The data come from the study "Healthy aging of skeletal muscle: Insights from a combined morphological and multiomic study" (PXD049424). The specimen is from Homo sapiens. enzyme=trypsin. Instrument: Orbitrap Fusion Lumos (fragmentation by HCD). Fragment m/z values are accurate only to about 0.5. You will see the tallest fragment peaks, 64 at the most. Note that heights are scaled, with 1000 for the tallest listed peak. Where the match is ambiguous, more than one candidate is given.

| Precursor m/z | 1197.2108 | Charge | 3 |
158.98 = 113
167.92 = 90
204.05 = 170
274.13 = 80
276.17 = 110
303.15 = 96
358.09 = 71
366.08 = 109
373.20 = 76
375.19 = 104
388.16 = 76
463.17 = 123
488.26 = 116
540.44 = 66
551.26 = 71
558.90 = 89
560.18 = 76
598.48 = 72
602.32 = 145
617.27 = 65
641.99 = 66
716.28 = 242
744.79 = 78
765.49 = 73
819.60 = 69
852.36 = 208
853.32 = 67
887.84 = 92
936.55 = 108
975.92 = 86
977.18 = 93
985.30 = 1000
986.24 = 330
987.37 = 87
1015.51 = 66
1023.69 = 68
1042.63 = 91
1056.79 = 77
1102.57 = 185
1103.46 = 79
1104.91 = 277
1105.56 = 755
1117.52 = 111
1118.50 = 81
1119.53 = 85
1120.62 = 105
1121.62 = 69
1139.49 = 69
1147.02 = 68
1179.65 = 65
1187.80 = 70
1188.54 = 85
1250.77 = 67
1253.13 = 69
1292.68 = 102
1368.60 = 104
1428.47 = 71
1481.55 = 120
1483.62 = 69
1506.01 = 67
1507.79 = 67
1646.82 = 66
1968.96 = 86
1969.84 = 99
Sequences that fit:
1) IDEVSC(cam)DSITISWNPPEYDGGC(cam)Q(deam)ISNYIVEK [moderate, 65%]
2) IDEVSC(cam)DSITISWNPPEYDGGC(cam)QISNYIVEK as its M+1 isotope [very low, 15%]
Marked peaks (top candidate):
- Imm-W, 158.98
- y2, 276.17
- b3, 358.09
- y3, 375.19
- y4, 488.26
- b11(2+), 617.27
- y6, 765.49
- y7, 852.36
- y7 13C, 853.32
- y17(2+), 985.30
- y18(2+), 1042.63
- b19-H2O(2+) or b10-H2O, 1102.57
- b29(3+), 1105.56
- b10, 1120.62
- b10 13C, 1121.62
- y12, 1368.60
- y13, 1483.62
- y14, 1646.82